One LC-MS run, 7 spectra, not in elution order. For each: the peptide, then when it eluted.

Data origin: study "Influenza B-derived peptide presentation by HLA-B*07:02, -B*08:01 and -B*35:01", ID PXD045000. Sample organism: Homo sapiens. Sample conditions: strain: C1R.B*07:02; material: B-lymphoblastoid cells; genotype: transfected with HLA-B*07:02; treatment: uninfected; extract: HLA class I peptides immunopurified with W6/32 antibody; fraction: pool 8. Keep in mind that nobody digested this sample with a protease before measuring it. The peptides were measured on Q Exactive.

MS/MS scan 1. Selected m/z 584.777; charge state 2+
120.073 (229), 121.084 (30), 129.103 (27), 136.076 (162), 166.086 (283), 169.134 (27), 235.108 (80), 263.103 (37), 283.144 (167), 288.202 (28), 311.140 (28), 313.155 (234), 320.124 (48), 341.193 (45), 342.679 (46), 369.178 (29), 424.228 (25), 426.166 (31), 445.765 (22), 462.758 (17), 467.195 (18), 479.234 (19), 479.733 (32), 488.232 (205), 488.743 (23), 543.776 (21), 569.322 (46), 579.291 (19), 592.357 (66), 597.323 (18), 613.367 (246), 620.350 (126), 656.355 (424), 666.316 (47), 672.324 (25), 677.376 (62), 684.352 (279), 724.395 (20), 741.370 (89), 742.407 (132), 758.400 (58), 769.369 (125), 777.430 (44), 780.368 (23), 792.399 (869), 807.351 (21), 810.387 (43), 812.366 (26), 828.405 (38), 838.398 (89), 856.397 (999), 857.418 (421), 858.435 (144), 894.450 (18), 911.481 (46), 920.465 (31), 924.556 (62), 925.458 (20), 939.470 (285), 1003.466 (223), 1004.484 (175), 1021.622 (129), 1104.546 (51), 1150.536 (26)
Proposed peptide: SPRM[Oxidation]PVGDFF
How sure: firm
Peak labels: {"b8": 856.40, "b8-64": 792.40, "a6": 656.36, "b9-64": 939.47, "y1": 166.09, "b6": 684.35, "y2": 313.16, "b9": 1003.47, "b4": 488.23, "b6-64": 620.35, "b7": 741.37, "b7-64": 677.38, "internal-GDF": 320.12, "b6^2+": 342.68, "b3": 341.19, "a8": 828.41, "y8-64": 920.47, "internal-PVGD": 369.18, "b4-64": 424.23, "y4-18": 467.20}
Elution time: 47.1 minutes

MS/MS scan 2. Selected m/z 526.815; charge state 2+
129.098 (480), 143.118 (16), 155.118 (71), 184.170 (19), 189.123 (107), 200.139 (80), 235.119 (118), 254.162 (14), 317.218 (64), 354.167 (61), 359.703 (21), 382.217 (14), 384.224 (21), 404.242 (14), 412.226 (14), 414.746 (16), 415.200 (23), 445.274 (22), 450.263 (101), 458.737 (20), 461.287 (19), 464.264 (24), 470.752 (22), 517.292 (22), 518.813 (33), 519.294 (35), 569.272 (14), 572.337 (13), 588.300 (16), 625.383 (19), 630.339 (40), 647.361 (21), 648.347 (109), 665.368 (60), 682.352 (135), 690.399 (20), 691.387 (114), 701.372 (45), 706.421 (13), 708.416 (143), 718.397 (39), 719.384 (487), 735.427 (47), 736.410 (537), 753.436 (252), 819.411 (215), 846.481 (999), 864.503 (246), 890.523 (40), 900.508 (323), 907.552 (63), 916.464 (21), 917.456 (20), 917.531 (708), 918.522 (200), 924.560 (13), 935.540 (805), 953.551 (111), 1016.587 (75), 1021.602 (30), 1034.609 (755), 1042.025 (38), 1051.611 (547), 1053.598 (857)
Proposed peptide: QPRVPSAKAV
How sure: firm
Peak labels: {"b9": 935.54, "b9-18": 917.53, "b7": 736.41, "b7-17": 719.38, "b8": 864.50, "b9-17": 918.52, "a7": 708.42, "b6-17": 648.35, "y2": 189.12, "internal-AK": 200.14, "y3": 317.22, "a9": 907.55, "b6": 665.37, "b7-18": 718.40, "b4-17": 464.26, "internal-PSAK": 384.22, "b6-18": 647.36, "b7-18^2+": 359.70, "internal-PR": 254.16, "b3": 382.22, "y6": 572.34, "y9": 924.56}
Elution time: 23.9 minutes

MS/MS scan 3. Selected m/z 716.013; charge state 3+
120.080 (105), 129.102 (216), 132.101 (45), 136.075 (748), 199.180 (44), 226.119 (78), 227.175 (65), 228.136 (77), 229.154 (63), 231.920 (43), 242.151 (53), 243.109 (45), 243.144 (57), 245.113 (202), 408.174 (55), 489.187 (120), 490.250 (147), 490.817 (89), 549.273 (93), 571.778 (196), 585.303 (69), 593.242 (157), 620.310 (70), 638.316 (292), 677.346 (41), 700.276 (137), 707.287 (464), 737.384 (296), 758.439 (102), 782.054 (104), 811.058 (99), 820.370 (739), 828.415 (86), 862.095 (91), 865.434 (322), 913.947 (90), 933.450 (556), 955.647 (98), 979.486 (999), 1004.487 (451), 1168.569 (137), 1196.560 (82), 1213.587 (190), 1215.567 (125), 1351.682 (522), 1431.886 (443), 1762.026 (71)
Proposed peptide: LPNPSEVQNYAILNKEDDS
How sure: firm
Peak labels: {"b9": 979.49, "imm(Y)": 136.08, "y7": 820.37, "y8": 933.45, "y6": 707.29, "y9": 1004.49, "b7": 737.38, "b6": 638.32, "b11": 1213.59, "y5": 593.24, "b11-17": 1196.56, "internal-VQ": 228.14, "b6-18": 620.31, "internal-IL": 227.18, "internal-NK": 243.14, "internal-QN": 243.11, "internal-IL-28": 199.18}
Elution time: 53.9 minutes

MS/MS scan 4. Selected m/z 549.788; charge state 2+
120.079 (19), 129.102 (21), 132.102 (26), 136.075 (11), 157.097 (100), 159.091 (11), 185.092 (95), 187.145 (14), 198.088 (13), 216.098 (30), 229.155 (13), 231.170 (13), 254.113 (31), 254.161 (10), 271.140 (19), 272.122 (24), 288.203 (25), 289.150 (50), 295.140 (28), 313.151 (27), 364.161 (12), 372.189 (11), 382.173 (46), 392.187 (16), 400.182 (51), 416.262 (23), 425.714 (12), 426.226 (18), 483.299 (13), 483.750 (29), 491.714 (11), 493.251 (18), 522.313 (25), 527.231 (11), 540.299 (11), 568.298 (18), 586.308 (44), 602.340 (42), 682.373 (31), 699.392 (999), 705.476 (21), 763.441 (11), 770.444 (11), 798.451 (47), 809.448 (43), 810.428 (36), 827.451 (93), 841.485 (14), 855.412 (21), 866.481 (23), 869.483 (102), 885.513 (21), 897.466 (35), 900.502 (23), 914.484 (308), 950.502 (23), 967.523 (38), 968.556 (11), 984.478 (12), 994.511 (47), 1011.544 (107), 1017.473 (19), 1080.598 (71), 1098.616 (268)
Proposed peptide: SPSQPWQRL
How sure: firm
Peak labels: {"y5": 699.39, "y7": 914.48, "y8": 1011.54, "a2": 157.10, "b2": 185.09, "y6": 827.45, "b4": 400.18, "y8-17": 994.51, "b4-18": 382.17, "y4": 602.34, "y6-17": 810.43, "y5-17": 682.37, "b3-18": 254.11, "internal-SQ": 216.10, "internal-PSQ-18": 295.14, "internal-PSQ": 313.15, "y1": 132.10, "y2": 288.20, "b3": 272.12, "y3": 416.26, "internal-PWQR": 568.30, "internal-SQ-18": 198.09, "a4": 372.19, "imm(W)": 159.09}
Elution time: 39.0 minutes

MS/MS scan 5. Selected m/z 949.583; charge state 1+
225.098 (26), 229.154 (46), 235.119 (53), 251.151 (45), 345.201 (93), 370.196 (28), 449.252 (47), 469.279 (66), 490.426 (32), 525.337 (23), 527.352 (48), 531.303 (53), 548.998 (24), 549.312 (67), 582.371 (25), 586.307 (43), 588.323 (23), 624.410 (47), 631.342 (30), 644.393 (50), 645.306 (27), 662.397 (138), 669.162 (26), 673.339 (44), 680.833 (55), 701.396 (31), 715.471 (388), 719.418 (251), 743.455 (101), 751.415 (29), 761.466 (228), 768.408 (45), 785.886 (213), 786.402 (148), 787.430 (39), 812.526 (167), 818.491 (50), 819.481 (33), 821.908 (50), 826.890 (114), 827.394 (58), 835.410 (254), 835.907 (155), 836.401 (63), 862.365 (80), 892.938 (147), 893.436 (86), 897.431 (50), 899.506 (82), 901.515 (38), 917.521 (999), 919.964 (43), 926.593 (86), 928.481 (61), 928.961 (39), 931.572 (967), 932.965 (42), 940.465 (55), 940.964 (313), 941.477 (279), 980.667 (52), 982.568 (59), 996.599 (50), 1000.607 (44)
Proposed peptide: HPKSVIVGL
How sure: firm
Peak labels: {"p-18": 931.57, "y7": 715.47, "b7": 761.47, "y8": 812.53, "b6": 662.40, "b7-18": 743.46, "b5": 549.31, "b2": 235.12, "b5-18": 531.30, "b6-18": 644.39, "b8": 818.49, "internal-PKSVIV": 624.41, "internal-PKSVI": 525.34}
Elution time: 31.6 minutes

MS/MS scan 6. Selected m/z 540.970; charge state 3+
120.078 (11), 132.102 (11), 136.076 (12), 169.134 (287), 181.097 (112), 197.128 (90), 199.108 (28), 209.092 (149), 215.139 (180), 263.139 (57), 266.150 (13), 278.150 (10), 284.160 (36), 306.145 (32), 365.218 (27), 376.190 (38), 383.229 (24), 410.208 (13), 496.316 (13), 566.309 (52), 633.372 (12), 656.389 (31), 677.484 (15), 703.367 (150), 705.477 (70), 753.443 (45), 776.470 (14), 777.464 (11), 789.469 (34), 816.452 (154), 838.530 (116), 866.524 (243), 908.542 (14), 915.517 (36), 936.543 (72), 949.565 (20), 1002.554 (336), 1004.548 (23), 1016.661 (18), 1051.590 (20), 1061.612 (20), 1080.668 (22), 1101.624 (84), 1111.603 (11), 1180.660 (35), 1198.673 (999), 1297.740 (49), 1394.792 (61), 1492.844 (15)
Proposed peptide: EPPVPVSVLHRFPF
How sure: firm
Peak labels: {"y10": 1198.67, "y8": 1002.55, "internal-PV-28": 169.13, "y6": 816.45, "y5": 703.37, "b2-18": 209.09, "internal-PV": 197.13, "y9": 1101.62, "y12": 1394.79, "y2": 263.14, "y4": 566.31, "y11": 1297.74, "internal-PVS": 284.16, "y7": 915.52, "y10-18": 1180.66, "b3-18": 306.15, "a2": 199.11, "internal-VPVS": 383.23, "y3": 410.21, "internal-PVSVL": 496.32, "internal-PVS-18": 266.15, "internal-PVSVLH": 633.37}
Elution time: 60.5 minutes

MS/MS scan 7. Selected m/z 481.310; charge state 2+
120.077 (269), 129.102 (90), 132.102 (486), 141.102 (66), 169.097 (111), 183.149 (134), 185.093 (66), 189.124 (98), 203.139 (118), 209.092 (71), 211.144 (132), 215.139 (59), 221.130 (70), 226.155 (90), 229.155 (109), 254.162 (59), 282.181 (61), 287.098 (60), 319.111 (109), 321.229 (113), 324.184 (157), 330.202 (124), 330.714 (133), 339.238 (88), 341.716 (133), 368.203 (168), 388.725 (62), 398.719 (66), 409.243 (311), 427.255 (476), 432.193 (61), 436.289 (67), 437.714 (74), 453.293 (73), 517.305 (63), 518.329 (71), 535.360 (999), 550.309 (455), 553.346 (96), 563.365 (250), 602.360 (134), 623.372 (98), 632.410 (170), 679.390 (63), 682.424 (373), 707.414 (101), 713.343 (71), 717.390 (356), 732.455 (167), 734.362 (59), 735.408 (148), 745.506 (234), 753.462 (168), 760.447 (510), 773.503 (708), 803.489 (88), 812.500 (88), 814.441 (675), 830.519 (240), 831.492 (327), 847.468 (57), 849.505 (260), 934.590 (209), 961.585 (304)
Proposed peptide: KPLPVPPTL
How sure: firm
Peak labels: {"b5": 535.36, "y1": 132.10, "y4": 427.26, "y4-18": 409.24, "b8": 830.52, "b6": 632.41, "y3": 330.20, "b3-18": 321.23, "y6": 623.37, "b2": 226.16, "b3": 339.24, "b8-18": 812.50, "b5-17": 518.33, "b4": 436.29, "y2-18": 215.14}
Elution time: 45.9 minutes